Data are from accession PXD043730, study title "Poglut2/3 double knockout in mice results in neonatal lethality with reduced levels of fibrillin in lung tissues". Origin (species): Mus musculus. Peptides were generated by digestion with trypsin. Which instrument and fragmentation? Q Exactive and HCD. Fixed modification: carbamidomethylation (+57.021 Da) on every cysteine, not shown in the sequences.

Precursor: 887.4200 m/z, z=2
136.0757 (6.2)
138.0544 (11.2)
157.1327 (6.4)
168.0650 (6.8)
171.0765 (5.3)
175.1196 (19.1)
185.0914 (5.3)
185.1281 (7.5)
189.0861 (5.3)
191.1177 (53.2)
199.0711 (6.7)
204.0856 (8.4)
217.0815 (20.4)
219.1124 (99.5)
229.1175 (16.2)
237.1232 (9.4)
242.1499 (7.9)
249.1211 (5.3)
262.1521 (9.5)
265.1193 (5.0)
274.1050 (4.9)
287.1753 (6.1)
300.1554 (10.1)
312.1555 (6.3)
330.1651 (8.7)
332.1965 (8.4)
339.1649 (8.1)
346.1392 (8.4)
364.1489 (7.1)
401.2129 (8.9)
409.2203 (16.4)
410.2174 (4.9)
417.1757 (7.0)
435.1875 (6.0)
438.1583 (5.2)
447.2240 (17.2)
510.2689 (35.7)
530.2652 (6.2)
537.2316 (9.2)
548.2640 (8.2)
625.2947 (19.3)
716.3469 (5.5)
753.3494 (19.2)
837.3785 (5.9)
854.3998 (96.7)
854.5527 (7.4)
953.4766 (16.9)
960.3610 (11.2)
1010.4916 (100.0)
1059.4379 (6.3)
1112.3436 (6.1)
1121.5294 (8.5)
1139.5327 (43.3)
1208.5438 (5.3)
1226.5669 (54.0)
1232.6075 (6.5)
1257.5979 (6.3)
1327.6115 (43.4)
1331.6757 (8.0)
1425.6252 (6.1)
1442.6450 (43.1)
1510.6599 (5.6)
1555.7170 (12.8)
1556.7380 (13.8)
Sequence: FALDTSEGVTQDTFSR
How sure: 99%
PTMs: none
Elemental formula: C76H116N20O29
Explained intensity: 82%
Bond coverage: 14 of 15
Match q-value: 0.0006
Precursor neutral mass: 1772.825 Da
Termini: one end was not made by the enzyme
Residues the ladder does not order: F1-A2
Peak identities:
* 157.1327 = internal AL-CO
* 171.0765 = internal TS-H2O
* 175.1196 = y1+
* 185.1281 = internal AL
* 189.0861 = internal TS
* 191.1177 = a2+
* 199.0711 = internal DT-H2O
* 217.0815 = internal DT
* 219.1124 = b2+
* 229.1175 = internal LD
* 249.1211 = internal TF
* 262.1521 = y2+
* 274.1050 = internal SEG
* 300.1554 = internal ALD
* 312.1555 = internal LDT-H2O
* 330.1651 = internal LDT
* 332.1965 = b3+
* 346.1392 = internal DTF-H2O
* 364.1489 = internal DTF
* 409.2203 = y3+
* 447.2240 = b4+
* 510.2689 = y4+
* 530.2652 = b5-H2O+
* 548.2640 = b5+
* 625.2947 = y5+
* 753.3494 = y6+
* 837.3785 = y7-NH3+
* 854.3998 = y7+
* 953.4766 = y8+
* 1010.4916 = y9+
* 1121.5294 = y10-H2O+
* 1139.5327 = y10+
* 1208.5438 = y11-H2O+
* 1226.5669 = y11+
* 1327.6115 = y12+
* 1425.6252 = y13-NH3+
* 1442.6450 = y13+
* 1555.7170 = y14+